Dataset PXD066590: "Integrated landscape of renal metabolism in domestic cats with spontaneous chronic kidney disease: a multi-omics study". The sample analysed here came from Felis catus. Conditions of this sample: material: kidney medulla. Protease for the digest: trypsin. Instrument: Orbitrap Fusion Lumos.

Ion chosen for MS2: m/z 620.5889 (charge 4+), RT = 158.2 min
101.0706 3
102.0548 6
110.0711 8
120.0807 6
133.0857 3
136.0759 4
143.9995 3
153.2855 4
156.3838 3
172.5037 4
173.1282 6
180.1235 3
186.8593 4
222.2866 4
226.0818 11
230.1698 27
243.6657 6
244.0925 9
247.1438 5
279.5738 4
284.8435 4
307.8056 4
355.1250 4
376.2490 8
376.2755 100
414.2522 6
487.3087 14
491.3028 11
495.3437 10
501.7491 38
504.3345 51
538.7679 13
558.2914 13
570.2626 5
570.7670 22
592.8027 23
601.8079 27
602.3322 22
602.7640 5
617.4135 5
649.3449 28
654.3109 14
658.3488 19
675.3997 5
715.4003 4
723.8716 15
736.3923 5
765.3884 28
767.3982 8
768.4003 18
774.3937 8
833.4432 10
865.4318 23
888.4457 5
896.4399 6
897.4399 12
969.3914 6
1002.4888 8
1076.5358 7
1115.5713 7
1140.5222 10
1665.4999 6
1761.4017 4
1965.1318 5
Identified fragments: 376.2755 is y1, 504.3345 is y2, 617.4135 is y3, 736.3923 is b4, 865.4318 is b5, 1002.4888 is b6, 501.7491 is b6 2+, 1115.5713 is b7, 558.2914 is b7 2+, 601.8079 is b8 2+, 658.3488 is b9 2+, 723.8716 is b10 2+, 774.3937 is b11 2+, 888.4457 is b13 2+, 487.3087 is y2-NH3, 592.8027 is b8-H2O 2+, 649.3449 is b9-H2O 2+, 765.3884 is b11-H2O 2+, 101.0706 is imm(Q), 102.0548 is imm(E), 110.0711 is imm(H), 120.0807 is imm(F), 230.1698 is tag ion
Candidate sequences:
1. [TMT6plex]-LDMFEHISLMTLDSLQK[TMT6plex]: 99%
Monoisotopic mass: 2478.3268 Da; Precursor error: -0.1 ppm; Intensity explained: 61%; Bond coverage: 12 of 16; Measured neutral mass: 2478.326 Da; Residues whose order the peaks leave open: L1-F4, L12-D13